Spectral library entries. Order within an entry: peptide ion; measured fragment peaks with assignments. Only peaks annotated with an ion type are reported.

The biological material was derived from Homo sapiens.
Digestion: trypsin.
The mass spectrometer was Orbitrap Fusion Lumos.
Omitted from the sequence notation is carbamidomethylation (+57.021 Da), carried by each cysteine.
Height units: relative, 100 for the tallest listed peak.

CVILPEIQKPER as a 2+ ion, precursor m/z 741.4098
1) [133.0425,2] = a1
2) [175.1185,5] = y1
3) [232.1109,33] = a2
4) [260.1059,44] = b2
5) [345.1944,6] = a3
6) [373.1903,41] = b3
7) [401.2141,5] = y3
8) [468.2470,2] = internal PEIQ
9) [486.2764,3] = b4
10) [498.7773,12] = y8++
11) [555.3203,4] = y9++
12) [657.3710,4] = y5
13) [770.4506,6] = y6
14) [899.4937,4] = y7
15) [996.5466,100] = y8
16) [1109.6311,26] = y9
17) [1222.7131,20] = y10
Reliability: very high, 99%

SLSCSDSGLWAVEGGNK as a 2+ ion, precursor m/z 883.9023
1) [147.1131,7] = y1
2) [159.0911,10] = immonium W
3) [171.1123,8] = internal GL
4) [173.1279,100] = a2
5) [201.1230,39] = b2
6) [220.0749,14] = internal SC-CO
7) [244.0925,10] = internal EGG
8) [244.1311,10] = y2-NH3
9) [248.0698,29] = internal SC
10) [261.1547,11] = y2
11) [288.1563,8] = b3
12) [318.1756,8] = y3
13) [363.0982,11] = internal CSD
14) [375.1991,70] = y4
15) [430.1707,8] = b4-H2O
16) [450.1295,13] = internal SCSD
17) [486.2310,20] = y5-H2O
18) [504.2433,69] = y5
19) [603.3102,44] = y6
20) [674.3474,66] = y7
21) [860.4301,70] = y8
22) [973.5182,13] = y9
23) [1030.5382,37] = y10
24) [1117.5701,31] = y11
25) [1232.5953,29] = y12
26) [1319.6318,36] = y13
27) [1566.7075,14] = y15
Reliability: very high, 99%